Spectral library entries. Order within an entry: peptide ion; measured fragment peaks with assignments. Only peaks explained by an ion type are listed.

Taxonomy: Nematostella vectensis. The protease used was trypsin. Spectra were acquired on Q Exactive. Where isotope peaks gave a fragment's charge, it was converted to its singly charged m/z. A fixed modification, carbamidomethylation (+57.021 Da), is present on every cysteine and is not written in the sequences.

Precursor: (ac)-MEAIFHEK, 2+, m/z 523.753
(86.0970,1000) (imm(L/I))
(146.0633,864) (a1+)
(174.0584,712) (b1+)
(102.0554,629) (imm(E))
(104.0533,529) (imm(M))
(855.4371,521) (y7-H2O+)
(120.0810,448) (imm(F))
(303.1008,437) (b2+)
(129.1024,427) (y1-H2O+)
(560.2828,407) (y4+)
(744.4026,363) (y6+)
(673.3686,331) (y5+)
(110.0716,297) (imm(H))
(374.1380,291) (b3+)
(84.0814,265) (imm(K-NH3))
(84.0448,253) (imm(E-H2O))
(413.2139,248) (y3+)
(873.4495,230) (y7+)
(147.1131,215) (y1+)
(276.1548,158) (y2+)
(130.0863,141) (y1-NH3+)
(267.1089,117) (int(HE))
(258.1438,107) (y2-H2O+)
(285.1335,106) (int(FH))
(201.0864,42) (int(EA))
(173.0918,40) (int(EA-CO))
(183.0761,32) (int(EA-H2O))
(414.1768,30) (int(FHE))
(337.1867,30) (y5++)
(372.7058,29) (y6++)
(515.2372,24) (p-NH3++)
Posterior probability: 0.99

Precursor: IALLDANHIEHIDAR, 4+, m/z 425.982
(1290.6169,1000) (y11+)
(1403.7000,937) (y12+)
(246.1562,922) (y2+)
(157.1337,745) (a2+)
(185.1284,427) (b2+)
(740.3681,423) (y6+)
(1175.5909,308) (y10+)
(199.1807,277) (int(LL-CO))
(990.5122,267) (y8+)
(853.4539,239) (y7+)
(611.3258,204) (y5+)
(1273.5931,152) (y11-NH3+)
(201.1234,129) (int(LD-CO))
(361.1831,124) (y3+)
(438.1751,123) (int(DANH))
(175.1187,112) (y1+)
(1158.5626,103) (y10-NH3+)
(1386.6772,101) (y12-NH3+)
(552.7800,85) (y9++)
(579.7888,71) (y10-NH3++)
(229.1191,71) (int(LD))
(474.2676,67) (y4+)
(227.1745,32) (int(LL))
(251.1495,30) (int(HI))
Posterior probability: 0.99

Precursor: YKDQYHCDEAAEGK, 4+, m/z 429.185
(129.1024,1000) (y1-H2O+)
(1110.4332,613) (b8+)
(204.1343,499) (y2+)
(136.0757,429) (imm(Y))
(404.2144,419) (y4+)
(315.1661,392) (y3-H2O+)
(1239.4757,282) (b9+)
(147.1128,244) (y1+)
(130.0864,206) (y1-NH3+)
(167.0929,167) (y3++)
(333.1768,161) (y3+)
(186.1238,132) (y2-H2O+)
(475.2496,119) (y5+)
(1310.5143,83) (b10+)
(292.1658,58) (b2+)
(187.1077,58) (y2-NH3+)
(547.2120,58) (b8-NH3++)
(413.1250,42) (int(HCD))
Posterior probability: 0.99

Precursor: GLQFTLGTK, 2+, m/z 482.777
(143.1179,1000) (a2+)
(86.0970,995) (imm(L/I))
(101.0713,453) (imm(Q))
(171.1128,435) (b2+)
(776.4301,344) (y7-H2O+)
(666.3824,321) (y6+)
(120.0810,255) (imm(F))
(84.0450,239) (imm(Q-NH3))
(305.1816,198) (y3+)
(129.1023,159) (y1-H2O+)
(794.4395,125) (y7+)
(519.3164,119) (y5+)
(777.4118,108) (y7-NH3+)
(147.1129,103) (y1+)
(418.2660,89) (y4+)
(84.0813,87) (imm(K-NH3))
(130.0864,63) (y1-NH3+)
(74.0608,61) (imm(T))
(299.1718,55) (b3+)
(248.1611,44) (y2+)
(201.1231,20) (y4-NH3++)
Posterior probability: 0.99

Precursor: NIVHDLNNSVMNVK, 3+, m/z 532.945
(491.2642,1000) (y4+)
(200.1393,918) (a2+)
(590.3330,514) (y5+)
(579.2869,289) (b5+)
(677.3652,283) (y6+)
(237.1349,266) (int(VH))
(228.1342,255) (b2+)
(246.0906,248) (int(MN))
(360.2239,243) (y3+)
(806.4148,240) (b7+)
(110.0715,218) (imm(H))
(129.1024,218) (y1-H2O+)
(147.1128,212) (y1+)
(345.1589,200) (int(VMN))
(352.1612,191) (int(VHD))
(246.1816,175) (y2+)
(1270.6224,153) (y11+)
(1253.5951,147) (y11-NH3+)
(692.3751,138) (b6+)
(253.0936,127) (int(HD))
(130.0864,119) (y1-NH3+)
(465.2468,92) (int(IVHD))
(343.1975,90) (y3-NH3+)
(791.4092,87) (y7+)
(1369.6879,84) (y12+)
(1133.5626,84) (y10+)
(159.1129,81) (int(SV-CO))
(676.8362,81) (y12-NH3++)
(474.2350,73) (y4-NH3+)
(209.1398,63) (int(VH-CO))
(1116.5380,58) (y10-NH3+)
(327.2034,58) (b3+)
(480.2203,56) (int(HDLN))
(903.4332,55) (b8-NH3+)
(789.3936,51) (b7-NH3+)
(774.3826,51) (y7-NH3+)
(444.2243,49) (y8-H2O++)
(187.1080,47) (int(SV))
Posterior probability: 0.99